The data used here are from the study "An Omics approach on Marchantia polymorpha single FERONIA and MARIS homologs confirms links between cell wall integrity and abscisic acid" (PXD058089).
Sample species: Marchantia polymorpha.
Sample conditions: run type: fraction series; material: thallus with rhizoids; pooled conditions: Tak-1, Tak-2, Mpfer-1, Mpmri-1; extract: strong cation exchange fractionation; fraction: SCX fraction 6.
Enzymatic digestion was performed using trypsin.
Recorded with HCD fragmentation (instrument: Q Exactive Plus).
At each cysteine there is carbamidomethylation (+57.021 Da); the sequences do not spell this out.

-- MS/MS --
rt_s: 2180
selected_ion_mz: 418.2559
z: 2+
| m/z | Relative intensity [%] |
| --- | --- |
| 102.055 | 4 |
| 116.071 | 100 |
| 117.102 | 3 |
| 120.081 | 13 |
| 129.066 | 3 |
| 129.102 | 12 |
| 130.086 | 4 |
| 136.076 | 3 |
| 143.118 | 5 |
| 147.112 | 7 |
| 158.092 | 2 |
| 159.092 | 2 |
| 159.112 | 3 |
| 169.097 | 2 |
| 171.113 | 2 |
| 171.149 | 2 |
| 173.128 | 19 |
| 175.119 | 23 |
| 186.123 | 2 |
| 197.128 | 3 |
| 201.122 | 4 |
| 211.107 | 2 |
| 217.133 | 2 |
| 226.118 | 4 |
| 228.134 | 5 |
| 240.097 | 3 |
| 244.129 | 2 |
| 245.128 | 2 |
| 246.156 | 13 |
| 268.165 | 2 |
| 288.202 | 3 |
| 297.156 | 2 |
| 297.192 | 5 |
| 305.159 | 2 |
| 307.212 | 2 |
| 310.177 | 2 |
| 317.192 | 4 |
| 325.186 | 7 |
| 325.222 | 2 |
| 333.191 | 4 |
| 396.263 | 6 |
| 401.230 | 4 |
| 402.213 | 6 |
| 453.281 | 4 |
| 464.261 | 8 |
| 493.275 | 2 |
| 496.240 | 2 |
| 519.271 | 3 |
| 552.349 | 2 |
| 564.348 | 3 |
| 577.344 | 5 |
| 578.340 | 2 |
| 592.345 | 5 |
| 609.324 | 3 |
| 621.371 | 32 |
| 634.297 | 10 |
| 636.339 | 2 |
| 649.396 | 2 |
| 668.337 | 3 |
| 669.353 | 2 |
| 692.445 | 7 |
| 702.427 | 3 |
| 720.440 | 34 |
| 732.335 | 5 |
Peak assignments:
116.071 → y1
720.440 → b8
621.371 → b7
325.186 → y4-H2O
692.445 → a8
396.263 → b4
228.134 → AGV internal
143.118 → VA-CO internal
226.118 → PAG internal
129.066 → AG internal
702.427 → b8-H2O
564.348 → b6
197.128 → y2-H2O
325.222 → b3
268.165 → PVA internal
307.212 → b3-H2O
297.156 → APAG internal
493.275 → PVAPAG internal
169.097 → AP internal
171.113 → VA internal
Possible peptides:
  KPVAPAGVP (almost certain, 98%)
Elemental formula: C39H66N10O10
Theoretical neutral mass: 834.4963 Da
Bond coverage: 5 of 8
Observed mass: 834.497 Da
Residues whose order the peaks leave open: K1-V3, P5-A6